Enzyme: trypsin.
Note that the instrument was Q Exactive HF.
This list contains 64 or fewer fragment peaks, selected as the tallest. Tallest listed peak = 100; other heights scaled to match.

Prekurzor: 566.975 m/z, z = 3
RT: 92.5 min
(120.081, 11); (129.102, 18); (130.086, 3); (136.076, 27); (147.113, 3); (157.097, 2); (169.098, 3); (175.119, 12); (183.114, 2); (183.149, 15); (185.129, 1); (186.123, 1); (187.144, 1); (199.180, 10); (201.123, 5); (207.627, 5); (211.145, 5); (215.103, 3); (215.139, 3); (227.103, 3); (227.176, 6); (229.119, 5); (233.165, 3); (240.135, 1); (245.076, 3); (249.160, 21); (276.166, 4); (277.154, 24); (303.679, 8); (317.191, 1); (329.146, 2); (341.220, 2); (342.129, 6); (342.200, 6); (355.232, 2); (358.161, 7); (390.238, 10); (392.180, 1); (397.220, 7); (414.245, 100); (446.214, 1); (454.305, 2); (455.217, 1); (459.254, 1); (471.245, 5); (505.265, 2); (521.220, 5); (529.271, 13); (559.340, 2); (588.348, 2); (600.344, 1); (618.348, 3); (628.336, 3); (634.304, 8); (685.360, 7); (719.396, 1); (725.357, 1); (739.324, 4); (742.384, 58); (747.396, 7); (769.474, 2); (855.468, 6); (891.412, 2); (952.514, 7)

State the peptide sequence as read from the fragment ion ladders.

The precursor at m/z 566.975, charge 3+, has a neutral mass of 1697.903 Da.

y ions: C-terminus first, starting mass water plus a proton (19.018):
y1 175.119: +156.101 = R
y3 317.191: +142.072 = tentatively A + A
y4 414.245: +97.054 = P
y5 529.271: +115.026 = D
y6 628.336: +99.065 = V
y7 685.360: +57.024 = G
y8 742.384: +57.024 = G
y9 855.468: +113.084 = L/I
y10 952.514: +97.046 = P
End of the y ladder to MH+: 746.40 = unidentified residues

b series, read from the N-terminus, starting from a proton (1.007):
b2 277.154: +276.147 = maybe L/I + Y; order not shown
b3 390.238: +113.084 = L/I
b5 618.348: +228.110 = maybe D + L/I, or E + V, or M + P; order not shown
b6 747.396: +129.048 = E

What the steps support is [gap 276.147]L[gap 228.110]EPLGGVDP[gap 142.072]R; they leave the rest open. Read L as L or I.

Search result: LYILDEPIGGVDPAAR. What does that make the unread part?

276.147: LY, 276.147 by calculation
228.110: LD, 228.111 by calculation
142.072: AA, 142.074 by calculation
Whole peptide: calculated 1697.899 Da, measured 1697.903.

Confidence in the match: 0.99
Assigned peaks: int(GV-CO) at 129.10 | imm Y at 136.08 | int(GV) at 157.10 | int(PA) at 169.10 | y1+ at 175.12 | int(PI-CO) at 183.15 | int(IL-CO) at 199.18 | int(LD-CO) at 201.12 | y4++ at 207.63 | int(PI) at 211.15 | int(VD) at 215.10 | int(EP) at 227.10 | int(IL) at 227.18 | int(LD) at 229.12 | int(PAA) at 240.14 | int(DE) at 245.08 | a2+ at 249.16 | b2+ at 277.15 | y3+ at 317.19 | int(GGVD) at 329.15 | int(DEP) at 342.13 | int(ILD) at 342.20 | int(LDE) at 358.16 | b3+ at 390.24 | y4-NH3+ at 397.22 | y4+ at 414.25 | int(LDEP) at 455.22 | int(ILDE) at 471.25 | int(YILD) at 505.27 | y5+ at 529.27 | b5-H2O+ at 600.34 | b5+ at 618.35 | y6+ at 628.34 | y7+ at 685.36 | a6+ at 719.40 | y8-NH3+ at 725.36 | y8+ at 742.38 | b6+ at 747.40 | y9+ at 855.47 | y10+ at 952.51